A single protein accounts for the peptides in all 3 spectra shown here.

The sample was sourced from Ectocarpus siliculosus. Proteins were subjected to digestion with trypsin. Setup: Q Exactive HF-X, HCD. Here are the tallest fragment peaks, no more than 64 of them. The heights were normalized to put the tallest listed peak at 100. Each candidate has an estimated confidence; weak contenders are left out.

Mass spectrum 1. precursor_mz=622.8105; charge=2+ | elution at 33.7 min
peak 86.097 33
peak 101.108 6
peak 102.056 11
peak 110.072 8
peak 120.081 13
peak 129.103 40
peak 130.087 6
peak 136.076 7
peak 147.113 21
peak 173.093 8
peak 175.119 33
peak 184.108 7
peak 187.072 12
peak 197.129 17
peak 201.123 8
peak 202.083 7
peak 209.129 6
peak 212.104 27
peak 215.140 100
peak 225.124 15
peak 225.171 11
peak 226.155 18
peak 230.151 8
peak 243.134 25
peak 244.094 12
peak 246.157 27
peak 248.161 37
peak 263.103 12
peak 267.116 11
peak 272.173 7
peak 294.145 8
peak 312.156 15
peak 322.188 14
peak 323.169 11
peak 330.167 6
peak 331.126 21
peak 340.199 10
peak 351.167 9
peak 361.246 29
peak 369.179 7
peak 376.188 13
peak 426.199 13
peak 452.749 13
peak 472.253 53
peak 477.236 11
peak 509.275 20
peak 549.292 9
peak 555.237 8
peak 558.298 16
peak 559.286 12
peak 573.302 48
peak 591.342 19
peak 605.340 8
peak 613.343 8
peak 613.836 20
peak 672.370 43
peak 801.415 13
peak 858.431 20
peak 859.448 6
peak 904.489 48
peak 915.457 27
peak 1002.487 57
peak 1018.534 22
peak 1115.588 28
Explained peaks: 86.10 imm. L/I, 102.06 a1, 175.12 y1, 187.07 GE internal, 201.12 LS internal, 202.08 SGG internal, 215.14 a2, 225.12 b2-H2O, 243.13 b2, 244.09 GGE internal, 246.16 y2, 312.16 b3-H2O, 330.17 b3, 331.13 SGGE internal, 369.18 b4-H2O, 426.20 b5-H2O, 472.25 y4, 573.30 y5, 672.37 y6, 801.42 y7, 858.43 y8, 915.46 y9, 1002.49 y10
Interpretation: ELSGGEVTPEAR (near certain, 99%)
Further peaks fit a co-eluting peptide: KPNPYQEVLR (2+, m/z 622.34): 226.16 b2, 340.20 b3, 904.49 y7, 1018.53 y8, 1115.59 y9

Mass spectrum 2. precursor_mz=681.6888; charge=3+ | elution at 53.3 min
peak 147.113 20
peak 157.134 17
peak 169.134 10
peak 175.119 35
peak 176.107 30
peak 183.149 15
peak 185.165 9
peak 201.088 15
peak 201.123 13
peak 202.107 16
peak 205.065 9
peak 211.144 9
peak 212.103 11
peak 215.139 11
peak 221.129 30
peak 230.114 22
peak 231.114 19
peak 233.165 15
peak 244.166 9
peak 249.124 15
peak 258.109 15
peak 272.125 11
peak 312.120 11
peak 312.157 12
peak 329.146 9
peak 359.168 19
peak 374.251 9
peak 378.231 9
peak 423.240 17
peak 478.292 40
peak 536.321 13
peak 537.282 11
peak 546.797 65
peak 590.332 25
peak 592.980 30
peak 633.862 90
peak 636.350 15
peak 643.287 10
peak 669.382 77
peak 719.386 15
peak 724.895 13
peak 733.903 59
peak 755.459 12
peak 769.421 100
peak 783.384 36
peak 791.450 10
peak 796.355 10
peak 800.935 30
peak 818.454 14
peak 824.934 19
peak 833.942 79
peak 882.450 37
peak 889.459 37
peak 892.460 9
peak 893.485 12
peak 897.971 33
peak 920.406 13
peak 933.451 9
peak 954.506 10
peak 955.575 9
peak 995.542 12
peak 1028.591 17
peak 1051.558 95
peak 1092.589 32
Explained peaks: 175.12 y1, 201.09 EA internal, 201.12 VT internal, 212.10 TQ-H2O internal, 221.13 a2, 230.11 TQ internal, 231.11 b2-H2O, 249.12 b2, 258.11 QE internal, 272.13 AEA internal, 312.16 PVD internal, 329.15 QEA internal, 359.17 b3-H2O, 378.23 y6²⁺, 478.29 y8²⁺, 633.86 y11²⁺, 669.38 y12²⁺, 724.90 y13-H2O²⁺, 733.90 y13²⁺, 755.46 y6, 769.42 y14²⁺, 824.93 y15-H2O²⁺, 833.94 y15²⁺, 889.46 y16-NH3²⁺, 897.97 y16²⁺, 955.58 y8
Interpretation: FTQEAEAPVDVTPEVVRR (near certain, 99%)

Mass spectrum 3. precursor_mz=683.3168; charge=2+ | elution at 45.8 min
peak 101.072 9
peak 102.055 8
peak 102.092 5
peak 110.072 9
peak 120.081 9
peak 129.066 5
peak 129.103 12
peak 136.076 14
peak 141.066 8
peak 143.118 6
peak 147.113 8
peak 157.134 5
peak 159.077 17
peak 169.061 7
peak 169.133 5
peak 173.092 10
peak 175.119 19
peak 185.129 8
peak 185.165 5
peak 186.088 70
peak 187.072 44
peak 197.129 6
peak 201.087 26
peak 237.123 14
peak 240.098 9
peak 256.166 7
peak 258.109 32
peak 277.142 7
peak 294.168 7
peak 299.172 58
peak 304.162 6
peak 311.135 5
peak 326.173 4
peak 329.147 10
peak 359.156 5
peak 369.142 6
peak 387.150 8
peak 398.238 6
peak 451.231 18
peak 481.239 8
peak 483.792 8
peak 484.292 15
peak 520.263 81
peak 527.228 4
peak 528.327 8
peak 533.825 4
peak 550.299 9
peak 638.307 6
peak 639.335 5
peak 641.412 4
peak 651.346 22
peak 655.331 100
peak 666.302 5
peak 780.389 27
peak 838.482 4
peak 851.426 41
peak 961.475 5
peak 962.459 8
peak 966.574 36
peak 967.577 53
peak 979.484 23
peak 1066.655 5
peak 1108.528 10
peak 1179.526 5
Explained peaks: 101.07 imm. Q, 102.06 imm. E, 120.08 imm. F, 159.08 a2, 169.06 b2-H2O, 175.12 y1, 187.07 b2, 240.10 b3-H2O, 258.11 b3, 304.16 y2, 311.14 AEQ-H2O internal, 329.15 AEQ internal, 359.16 a4, 369.14 b4-H2O, 387.15 b4, 451.23 y3, 481.24 y8-H2O²⁺, 550.30 y4, 651.35 y5, 780.39 y6, 851.43 y7, 961.48 y8-H2O, 962.46 y8-NH3, 979.48 y8, 1108.53 y9
Interpretation: GEAEQAETVFER (near certain, 99%)

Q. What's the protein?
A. Cyclic nucleotide-binding domain-containing protein (Esi_0173_0022, D7FN16).

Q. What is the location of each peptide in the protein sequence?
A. GEAEQAETVFER (63-74), FTQEAEAPVDVTPEVVRR (268-285), ELSGGEVTPEAR (490-501).

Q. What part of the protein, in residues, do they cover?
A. 42 of the 554 residues, or 8%.